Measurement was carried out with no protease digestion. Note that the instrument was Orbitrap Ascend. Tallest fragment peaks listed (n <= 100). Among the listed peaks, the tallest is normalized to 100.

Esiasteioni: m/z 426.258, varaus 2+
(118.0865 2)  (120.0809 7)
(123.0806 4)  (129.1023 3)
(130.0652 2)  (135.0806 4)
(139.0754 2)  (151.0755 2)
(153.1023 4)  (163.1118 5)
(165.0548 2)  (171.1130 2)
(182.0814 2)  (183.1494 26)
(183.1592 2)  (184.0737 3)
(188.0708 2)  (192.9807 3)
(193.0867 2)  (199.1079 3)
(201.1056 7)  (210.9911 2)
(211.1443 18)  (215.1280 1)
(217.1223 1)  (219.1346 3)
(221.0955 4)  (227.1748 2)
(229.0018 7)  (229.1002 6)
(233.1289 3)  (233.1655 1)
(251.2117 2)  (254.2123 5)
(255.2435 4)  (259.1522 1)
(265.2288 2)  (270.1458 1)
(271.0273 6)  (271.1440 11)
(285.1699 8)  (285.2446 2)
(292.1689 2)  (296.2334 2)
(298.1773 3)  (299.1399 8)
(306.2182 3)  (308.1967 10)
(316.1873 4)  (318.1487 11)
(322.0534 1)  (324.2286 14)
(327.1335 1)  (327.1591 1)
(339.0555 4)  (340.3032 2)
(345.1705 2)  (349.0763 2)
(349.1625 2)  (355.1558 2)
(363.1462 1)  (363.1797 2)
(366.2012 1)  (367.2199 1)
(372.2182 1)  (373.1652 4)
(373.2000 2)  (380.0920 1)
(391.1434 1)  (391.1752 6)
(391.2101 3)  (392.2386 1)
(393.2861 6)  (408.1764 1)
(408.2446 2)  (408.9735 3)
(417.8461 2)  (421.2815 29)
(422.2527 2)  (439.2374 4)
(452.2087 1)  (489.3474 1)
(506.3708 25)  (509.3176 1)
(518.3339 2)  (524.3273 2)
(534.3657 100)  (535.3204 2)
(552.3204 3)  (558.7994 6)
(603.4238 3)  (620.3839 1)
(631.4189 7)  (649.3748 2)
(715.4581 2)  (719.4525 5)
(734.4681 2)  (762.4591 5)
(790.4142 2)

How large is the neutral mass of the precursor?
The calculation (m/z − 1.00728) × 2 returns 850.501 Da.

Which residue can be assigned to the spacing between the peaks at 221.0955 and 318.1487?
gap=97.0532; residue=proline (P); residue mass=97.0528

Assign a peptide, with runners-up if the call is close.
LPLPLPMA, probability 98%

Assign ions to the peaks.
  183.1494 a_2
  201.1056 internal-PM-CO
  211.1443 b_2
  221.0955 y_2
  229.1002 internal-PM
  296.2334 a_3
  306.2182 b_3-H2O
  308.1967 internal-PLP
  318.1487 y_3
  324.2286 b_3
  393.2861 a_4
  421.2815 b_4
  439.2374 internal-PLPM
  506.3708 a_5
  518.3339 internal-PLPLP
  534.3657 b_5
  603.4238 a_6
  631.4189 b_6
  649.3748 internal-PLPLPM
  734.4681 a_7
  762.4591 b_7